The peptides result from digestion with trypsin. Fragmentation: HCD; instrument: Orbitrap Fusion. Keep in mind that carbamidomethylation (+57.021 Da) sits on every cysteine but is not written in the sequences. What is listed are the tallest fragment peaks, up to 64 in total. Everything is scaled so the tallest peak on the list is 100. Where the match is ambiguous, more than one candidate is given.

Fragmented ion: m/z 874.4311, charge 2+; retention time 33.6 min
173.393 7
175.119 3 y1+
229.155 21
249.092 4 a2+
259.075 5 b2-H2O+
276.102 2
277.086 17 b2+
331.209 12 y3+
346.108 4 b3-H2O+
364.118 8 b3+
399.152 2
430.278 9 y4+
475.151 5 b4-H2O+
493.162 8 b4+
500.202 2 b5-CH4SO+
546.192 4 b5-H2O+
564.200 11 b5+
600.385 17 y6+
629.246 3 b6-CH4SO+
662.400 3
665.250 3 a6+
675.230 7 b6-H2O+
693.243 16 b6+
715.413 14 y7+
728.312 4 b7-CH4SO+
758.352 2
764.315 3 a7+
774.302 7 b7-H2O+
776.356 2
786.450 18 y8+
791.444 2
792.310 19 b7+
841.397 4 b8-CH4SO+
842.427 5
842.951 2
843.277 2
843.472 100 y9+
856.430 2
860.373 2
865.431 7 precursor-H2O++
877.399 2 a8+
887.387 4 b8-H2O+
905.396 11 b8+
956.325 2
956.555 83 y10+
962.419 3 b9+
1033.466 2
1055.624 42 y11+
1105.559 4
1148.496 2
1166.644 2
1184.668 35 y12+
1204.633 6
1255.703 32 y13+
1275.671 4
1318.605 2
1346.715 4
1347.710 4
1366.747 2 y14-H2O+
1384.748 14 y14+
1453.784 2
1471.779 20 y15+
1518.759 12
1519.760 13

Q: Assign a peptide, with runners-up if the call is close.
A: M(+15.99)Q(+0.98)SEAEVLGADGIVGVR [confident, 99%]

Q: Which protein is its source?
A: Heavy metal-binding domain-containing protein (FEAC_28580, A0A0D8FQK1), residues 95 to 111.

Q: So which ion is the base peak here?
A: Assignment for m/z 843.472: y9+, i.e. the last 9 residues (GADGIVGVR), charge 1+.

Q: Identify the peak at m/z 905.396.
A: The ion b8+ accounts for m/z 905.396: the first 8 residues (MQSEAEVL), charge 1+.